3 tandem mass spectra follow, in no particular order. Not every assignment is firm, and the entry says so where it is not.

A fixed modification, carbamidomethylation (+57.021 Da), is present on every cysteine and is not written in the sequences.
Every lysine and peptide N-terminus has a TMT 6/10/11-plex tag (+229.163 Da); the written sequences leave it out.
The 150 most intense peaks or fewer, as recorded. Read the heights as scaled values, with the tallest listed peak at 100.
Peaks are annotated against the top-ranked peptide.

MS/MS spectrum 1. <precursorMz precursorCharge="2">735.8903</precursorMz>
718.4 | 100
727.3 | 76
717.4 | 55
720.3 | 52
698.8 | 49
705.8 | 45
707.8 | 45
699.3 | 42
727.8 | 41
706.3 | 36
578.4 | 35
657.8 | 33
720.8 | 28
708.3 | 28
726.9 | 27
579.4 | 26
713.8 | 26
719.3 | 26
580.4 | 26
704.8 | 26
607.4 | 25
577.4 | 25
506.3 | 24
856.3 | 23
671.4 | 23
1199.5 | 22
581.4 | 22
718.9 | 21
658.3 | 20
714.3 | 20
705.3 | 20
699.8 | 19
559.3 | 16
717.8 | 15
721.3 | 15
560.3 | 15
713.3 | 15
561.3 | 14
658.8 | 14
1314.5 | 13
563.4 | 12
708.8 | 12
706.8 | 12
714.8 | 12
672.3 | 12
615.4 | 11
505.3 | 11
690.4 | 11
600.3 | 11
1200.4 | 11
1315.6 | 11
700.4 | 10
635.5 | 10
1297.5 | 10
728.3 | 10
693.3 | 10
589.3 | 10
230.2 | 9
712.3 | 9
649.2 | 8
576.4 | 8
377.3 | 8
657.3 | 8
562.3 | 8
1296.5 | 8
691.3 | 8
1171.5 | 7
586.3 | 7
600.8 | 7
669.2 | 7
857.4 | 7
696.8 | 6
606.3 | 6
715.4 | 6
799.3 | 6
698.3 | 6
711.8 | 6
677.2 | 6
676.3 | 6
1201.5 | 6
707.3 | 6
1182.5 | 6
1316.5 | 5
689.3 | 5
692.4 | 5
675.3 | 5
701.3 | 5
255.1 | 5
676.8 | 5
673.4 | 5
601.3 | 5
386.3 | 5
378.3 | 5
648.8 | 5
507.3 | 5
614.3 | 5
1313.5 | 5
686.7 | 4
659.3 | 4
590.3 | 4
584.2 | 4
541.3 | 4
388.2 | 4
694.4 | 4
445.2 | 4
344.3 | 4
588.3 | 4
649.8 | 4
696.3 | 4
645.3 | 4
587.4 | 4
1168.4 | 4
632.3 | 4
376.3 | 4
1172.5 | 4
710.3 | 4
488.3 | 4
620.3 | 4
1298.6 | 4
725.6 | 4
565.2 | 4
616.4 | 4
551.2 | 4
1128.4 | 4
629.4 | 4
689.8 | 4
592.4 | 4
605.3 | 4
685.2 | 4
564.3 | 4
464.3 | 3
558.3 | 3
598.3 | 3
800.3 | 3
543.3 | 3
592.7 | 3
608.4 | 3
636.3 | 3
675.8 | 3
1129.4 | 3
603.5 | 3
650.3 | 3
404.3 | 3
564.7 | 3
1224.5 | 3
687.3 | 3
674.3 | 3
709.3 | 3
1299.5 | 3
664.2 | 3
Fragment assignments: 388.2 (b2); 445.2 (b3); 598.3 (b4-17); 615.4 (b4); 616.4 (b4+i); 712.3 (b6-17); 727.3 (precursor-18(2+)); 727.8 (precursor-17(2+)); 856.3 (y12); 857.4 (y12+i); 1182.5 (b14-17); 1199.5 (b14); 1200.4 (b14+i)
Possible sequences: {"GTGR[+14.0157]GGGGGGGGGAPR": "long shot"}

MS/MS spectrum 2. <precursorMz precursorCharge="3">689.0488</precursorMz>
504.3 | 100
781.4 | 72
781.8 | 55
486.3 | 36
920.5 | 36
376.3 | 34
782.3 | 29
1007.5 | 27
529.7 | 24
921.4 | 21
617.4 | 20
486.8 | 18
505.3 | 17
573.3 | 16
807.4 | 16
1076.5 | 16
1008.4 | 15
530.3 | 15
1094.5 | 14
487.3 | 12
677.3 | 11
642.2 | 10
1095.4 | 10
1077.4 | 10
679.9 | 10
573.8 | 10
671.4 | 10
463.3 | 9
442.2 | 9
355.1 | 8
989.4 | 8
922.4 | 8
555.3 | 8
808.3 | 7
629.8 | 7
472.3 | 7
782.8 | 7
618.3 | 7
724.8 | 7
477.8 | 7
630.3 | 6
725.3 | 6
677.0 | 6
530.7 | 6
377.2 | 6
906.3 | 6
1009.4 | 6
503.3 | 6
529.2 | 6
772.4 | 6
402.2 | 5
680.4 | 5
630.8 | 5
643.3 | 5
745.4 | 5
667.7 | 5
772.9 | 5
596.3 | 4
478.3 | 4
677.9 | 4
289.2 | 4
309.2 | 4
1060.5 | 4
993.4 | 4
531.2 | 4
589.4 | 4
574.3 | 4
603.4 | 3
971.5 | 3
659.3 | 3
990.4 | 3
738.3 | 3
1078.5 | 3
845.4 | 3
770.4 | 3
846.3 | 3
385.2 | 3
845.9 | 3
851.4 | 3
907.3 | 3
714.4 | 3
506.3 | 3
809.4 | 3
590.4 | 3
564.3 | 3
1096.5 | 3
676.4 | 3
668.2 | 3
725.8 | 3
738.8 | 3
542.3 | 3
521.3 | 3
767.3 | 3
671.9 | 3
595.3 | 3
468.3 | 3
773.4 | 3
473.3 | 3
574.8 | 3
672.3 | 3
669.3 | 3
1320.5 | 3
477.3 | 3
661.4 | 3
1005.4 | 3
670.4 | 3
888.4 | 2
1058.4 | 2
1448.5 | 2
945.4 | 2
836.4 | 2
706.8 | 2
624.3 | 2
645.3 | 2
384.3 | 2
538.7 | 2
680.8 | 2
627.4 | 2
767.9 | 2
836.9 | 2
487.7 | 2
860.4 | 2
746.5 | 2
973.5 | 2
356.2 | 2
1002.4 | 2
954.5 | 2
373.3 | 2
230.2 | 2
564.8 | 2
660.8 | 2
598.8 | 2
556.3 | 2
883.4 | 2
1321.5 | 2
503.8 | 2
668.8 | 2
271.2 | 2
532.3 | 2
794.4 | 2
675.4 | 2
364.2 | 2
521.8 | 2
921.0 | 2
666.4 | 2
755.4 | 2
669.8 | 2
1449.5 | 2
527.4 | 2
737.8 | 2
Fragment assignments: no ion series assigned
Possible sequences: unidentified

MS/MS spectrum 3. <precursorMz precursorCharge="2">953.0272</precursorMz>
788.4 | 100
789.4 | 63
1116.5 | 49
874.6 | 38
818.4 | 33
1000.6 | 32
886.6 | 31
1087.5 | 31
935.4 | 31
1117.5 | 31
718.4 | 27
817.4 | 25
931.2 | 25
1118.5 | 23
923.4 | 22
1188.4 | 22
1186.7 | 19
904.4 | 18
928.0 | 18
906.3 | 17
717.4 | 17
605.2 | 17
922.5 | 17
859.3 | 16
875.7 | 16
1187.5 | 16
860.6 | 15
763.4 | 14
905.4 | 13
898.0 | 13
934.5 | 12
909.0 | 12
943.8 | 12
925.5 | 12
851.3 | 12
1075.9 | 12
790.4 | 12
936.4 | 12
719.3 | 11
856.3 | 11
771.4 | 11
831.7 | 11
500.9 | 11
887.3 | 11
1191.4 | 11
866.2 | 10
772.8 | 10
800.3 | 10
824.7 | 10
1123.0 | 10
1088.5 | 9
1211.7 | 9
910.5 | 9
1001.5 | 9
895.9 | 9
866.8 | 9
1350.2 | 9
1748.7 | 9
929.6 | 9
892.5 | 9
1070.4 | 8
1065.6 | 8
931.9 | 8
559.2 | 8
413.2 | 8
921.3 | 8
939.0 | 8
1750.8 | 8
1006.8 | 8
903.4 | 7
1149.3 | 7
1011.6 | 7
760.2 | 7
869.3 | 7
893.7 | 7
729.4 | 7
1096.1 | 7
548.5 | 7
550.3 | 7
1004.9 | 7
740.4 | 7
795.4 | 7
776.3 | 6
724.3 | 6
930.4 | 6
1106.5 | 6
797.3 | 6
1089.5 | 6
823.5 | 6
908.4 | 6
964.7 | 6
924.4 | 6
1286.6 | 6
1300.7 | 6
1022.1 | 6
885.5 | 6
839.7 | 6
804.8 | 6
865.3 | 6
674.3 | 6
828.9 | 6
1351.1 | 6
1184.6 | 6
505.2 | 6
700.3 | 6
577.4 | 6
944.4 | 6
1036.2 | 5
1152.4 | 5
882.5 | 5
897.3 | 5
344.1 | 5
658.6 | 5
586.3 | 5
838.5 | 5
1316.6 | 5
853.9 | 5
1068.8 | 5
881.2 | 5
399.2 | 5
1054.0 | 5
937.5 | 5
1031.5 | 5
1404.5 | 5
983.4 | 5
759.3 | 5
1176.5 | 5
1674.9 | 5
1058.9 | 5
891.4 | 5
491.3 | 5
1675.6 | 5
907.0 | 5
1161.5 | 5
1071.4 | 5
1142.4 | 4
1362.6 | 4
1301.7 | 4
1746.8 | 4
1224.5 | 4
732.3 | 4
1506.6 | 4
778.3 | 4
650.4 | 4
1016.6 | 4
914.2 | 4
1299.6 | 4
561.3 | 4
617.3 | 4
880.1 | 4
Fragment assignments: 344.1 (b1); 500.9 (y8(2+)); 605.2 (b3); 717.4 (y5); 718.4 (b4); 719.3 (b4+i); 771.4 (y6-17); 788.4 (y6); 789.4 (y6+i); 800.3 (b5-17); 817.4 (b5); 885.5 (y7-18); 903.4 (y7); 904.4 (b6); 905.4 (b6+i); 1000.6 (y8); 1001.5 (b7); 1087.5 (y9); 1088.5 (y9+i); 1116.5 (b8); 1117.5 (b8+i); 1186.7 (y10); 1187.5 (b9); 1299.6 (y11)
Possible sequences: {"NCTIVSPDAGGAKR at M+1": "near certain"}

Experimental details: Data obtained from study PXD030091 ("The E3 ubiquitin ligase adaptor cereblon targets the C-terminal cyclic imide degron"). Species listed for the study: Homo sapiens and Bos taurus. The study maps C-terminal cyclic imide post-translational modifications in proteins and tests whether the E3 ligase adaptor cereblon recognises them as degrons. Proteomes of tissues (red blood cells, bovine lens) and human cell lines were profiled by TMT-labelled quantitative proteomics to see how cereblon regulates these modifications globally. Sample details: strain: HEK293T; material: cells. Digested with trypsin. For these measurements the instrument was Orbitrap Fusion Lumos and fragmentation was done by CID. Fragment m/z values are accurate only to about 0.5.